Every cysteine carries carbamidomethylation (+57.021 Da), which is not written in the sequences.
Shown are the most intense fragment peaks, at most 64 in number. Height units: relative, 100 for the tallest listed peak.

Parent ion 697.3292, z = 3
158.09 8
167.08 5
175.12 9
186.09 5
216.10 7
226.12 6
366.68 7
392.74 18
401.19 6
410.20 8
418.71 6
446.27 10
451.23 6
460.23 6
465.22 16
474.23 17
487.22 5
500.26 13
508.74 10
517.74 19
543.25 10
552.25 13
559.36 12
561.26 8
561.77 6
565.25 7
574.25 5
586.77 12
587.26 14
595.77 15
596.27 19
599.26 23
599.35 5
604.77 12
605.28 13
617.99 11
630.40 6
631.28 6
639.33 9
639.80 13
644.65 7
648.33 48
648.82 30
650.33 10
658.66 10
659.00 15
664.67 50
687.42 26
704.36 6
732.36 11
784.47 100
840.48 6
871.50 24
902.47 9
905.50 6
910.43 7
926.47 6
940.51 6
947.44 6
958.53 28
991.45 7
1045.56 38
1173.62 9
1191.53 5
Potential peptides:
* AS(+79.97)PGRGSHSQSSSPGALTLGR (0.90)
* ASPGRGS(+79.97)HSQSSSPGALTLGR (0.05)
Same sequence; the site is what is uncertain.
Mods: phosphorylation on S2
Precursor error: -2.1 ppm
Cleavages seen: 11 of 20
Source protein: Synapsin-1 (Syn1, O88935)
Location: 426-446
Protein's organism: Mus musculus
Neutral mass: 2088.966 Da
Peptide ends: one end was not made by the enzyme
Fragment matches (best match): {"y8": 784.47, "precursor-H3PO4^3": 664.67, "y11": 1045.56, "y10": 958.53, "y7": 687.42, "y9": 871.50, "b11-H3PO4^2": 517.74, "y8^2": 392.74, "b10-H3PO4^2": 474.23, "b13-H3PO4^2+i": 605.28, "y5": 559.36, "b13-H3PO4^2": 604.77, "b8-H3PO4": 732.36, "y19^3": 617.99, "y4": 446.27, "y1": 175.12, "y12": 1173.62, "b9-H3PO4^2": 410.20, "b12-H3PO4^2": 561.26, "y1-NH3": 158.09, "int(SQ)": 216.10, "b8-H3PO4^2": 366.68, "y19^2": 926.47, "int(PGA)": 226.12, "b10-H3PO4": 947.44, "y6": 630.40}

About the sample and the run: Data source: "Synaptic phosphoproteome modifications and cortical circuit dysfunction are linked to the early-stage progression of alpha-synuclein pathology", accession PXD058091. Source organism: Mus musculus. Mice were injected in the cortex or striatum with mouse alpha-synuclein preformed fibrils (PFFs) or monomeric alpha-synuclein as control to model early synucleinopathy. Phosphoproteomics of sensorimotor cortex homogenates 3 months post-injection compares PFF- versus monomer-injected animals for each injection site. Digested with trypsin. Acquisition: HCD on Orbitrap Fusion Lumos.